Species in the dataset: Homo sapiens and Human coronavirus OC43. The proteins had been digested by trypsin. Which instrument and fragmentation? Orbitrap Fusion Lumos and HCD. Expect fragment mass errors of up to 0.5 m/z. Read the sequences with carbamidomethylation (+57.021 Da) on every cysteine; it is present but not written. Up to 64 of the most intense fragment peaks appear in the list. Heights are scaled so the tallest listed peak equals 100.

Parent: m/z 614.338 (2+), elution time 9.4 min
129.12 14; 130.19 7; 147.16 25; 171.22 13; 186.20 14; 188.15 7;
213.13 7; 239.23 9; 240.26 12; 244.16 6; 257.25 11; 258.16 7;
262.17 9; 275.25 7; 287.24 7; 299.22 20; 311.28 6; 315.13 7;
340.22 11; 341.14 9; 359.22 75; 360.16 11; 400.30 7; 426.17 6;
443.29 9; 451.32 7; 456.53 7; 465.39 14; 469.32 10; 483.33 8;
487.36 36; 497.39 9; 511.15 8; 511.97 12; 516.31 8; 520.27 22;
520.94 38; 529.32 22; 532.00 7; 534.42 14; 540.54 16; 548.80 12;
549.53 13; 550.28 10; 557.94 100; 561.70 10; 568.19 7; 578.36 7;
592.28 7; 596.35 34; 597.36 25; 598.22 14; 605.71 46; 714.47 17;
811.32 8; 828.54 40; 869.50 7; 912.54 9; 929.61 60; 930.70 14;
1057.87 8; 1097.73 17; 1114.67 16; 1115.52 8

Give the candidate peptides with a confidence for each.
IGQTNVQKPDK
Confidence: confident, 99%

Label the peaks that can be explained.
557.94 -> y10++, 359.22 -> y3, 929.61 -> y8, 605.71 -> parent-H2O++, 828.54 -> y7, 487.36 -> y4, 596.35 -> b6-NH3, 147.16 -> y1, 529.32 -> y9++, 299.22 -> b3, 714.47 -> y6, 1114.67 -> y10, 465.39 -> y8++, 129.12 -> y1-H2O, 930.70 -> y8 iso1, 171.22 -> b2, 360.16 -> y3 iso1, 469.32 -> y4-H2O, 262.17 -> y2, 912.54 -> y8-NH3, 497.39 -> b5-NH3, 1115.52 -> y10 iso1, 869.50 -> b8, 400.30 -> b4, 244.16 -> y2-H2O

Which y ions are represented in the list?
y1, y2, y3, y4, y6, y7, y8, y9 and y10.